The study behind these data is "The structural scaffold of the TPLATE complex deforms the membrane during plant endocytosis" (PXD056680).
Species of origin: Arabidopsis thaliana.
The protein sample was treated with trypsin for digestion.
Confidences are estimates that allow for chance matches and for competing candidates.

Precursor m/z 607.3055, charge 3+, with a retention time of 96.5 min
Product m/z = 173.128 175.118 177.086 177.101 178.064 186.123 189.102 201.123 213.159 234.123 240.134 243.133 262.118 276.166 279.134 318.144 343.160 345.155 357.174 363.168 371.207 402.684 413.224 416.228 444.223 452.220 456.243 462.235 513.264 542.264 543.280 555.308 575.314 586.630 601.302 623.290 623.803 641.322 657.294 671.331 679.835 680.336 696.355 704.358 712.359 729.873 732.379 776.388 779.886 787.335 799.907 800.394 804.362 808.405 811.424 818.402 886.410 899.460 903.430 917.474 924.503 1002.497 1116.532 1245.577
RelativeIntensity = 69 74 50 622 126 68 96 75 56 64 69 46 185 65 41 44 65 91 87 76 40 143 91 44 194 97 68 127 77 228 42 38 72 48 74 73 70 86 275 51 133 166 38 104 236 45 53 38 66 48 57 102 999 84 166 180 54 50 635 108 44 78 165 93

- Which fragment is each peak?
  175.12 [y1], 276.17 [y2], 413.22 [y3], 542.26 [y4], 657.29 [y5], 804.36 [y6], 402.68 [y6++], 903.43 [y7], 452.22 [y7++], 1002.50 [y8], 1116.53 [y9], 1245.58 [y10], 623.29 [y10++], 679.84 [y11++], 779.89 [y13++], 808.41 [y14++], 262.12 [b2], 363.17 [b3], 462.24 [b4], 575.31 [b5], 704.36 [b6], 818.40 [b7], 917.47 [b8], 787.34 [y6-NH3], 886.41 [y7-NH3], 345.16 [b3-H2O], 444.22 [b4-H2O], 800.39 [b7-H2O], 899.46 [b8-H2O], 177.10 [a1], 234.12 [a2], 601.30 [prec-H2O+++], 173.13 [internal TV-CO], 201.12 [internal TV], 213.16 [internal VL], 243.13 [internal LE], 343.16 [internal ENV], 357.17 [internal LEN], 456.24 [internal VLEN], 680.34 [y11++ isotope]

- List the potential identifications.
  [Carbamidomethyl]-FGTVLENVVFDEHTR
Est. probability: 85%
Other contenders: something else (confidence 15%)

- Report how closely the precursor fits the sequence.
  Computed m/z 607.3040, giving +2.5 ppm error.

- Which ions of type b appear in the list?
  b2, b3, b4, b5, b6, b7 and b8.